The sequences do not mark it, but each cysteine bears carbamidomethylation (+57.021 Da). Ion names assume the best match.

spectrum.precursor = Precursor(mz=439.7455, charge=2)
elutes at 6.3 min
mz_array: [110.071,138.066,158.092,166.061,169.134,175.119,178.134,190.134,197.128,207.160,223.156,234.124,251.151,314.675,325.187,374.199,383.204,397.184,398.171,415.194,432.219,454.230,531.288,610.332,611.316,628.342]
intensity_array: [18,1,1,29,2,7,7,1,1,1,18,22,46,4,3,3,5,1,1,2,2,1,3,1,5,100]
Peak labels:
m/z 175.119: y1
m/z 432.219: y3
m/z 531.288: y4
m/z 628.342: y5
m/z 314.675: y5²⁺
m/z 383.204: y6²⁺
m/z 251.151: b2
m/z 158.092: y1-NH3
m/z 415.194: y3-NH3
m/z 610.332: y5-H2O
m/z 611.316: y5-NH3
m/z 374.199: y6-H2O²⁺
m/z 223.156: a2
m/z 169.134: internal-PV-CO
m/z 197.128: internal-PV
m/z 325.187: internal-PVQ
m/z 454.230: internal-PVQE
m/z 110.071: imm. H
Best candidate: LHPVQER (95%)
Formula: C38H63N13O11 | Calculated monoisotopic mass: 877.4770 Da | Precursor error: -0.6 ppm | Bonds covered: 5 of 6 | Measured neutral mass: 877.476 Da

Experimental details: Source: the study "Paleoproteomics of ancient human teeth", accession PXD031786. This one is from Homo sapiens. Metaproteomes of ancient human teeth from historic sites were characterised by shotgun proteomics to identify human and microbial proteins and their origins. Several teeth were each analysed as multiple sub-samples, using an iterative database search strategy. Sample conditions: material: ancient tooth. Protease for the digest: trypsin. The instrument was Orbitrap Exploris 480.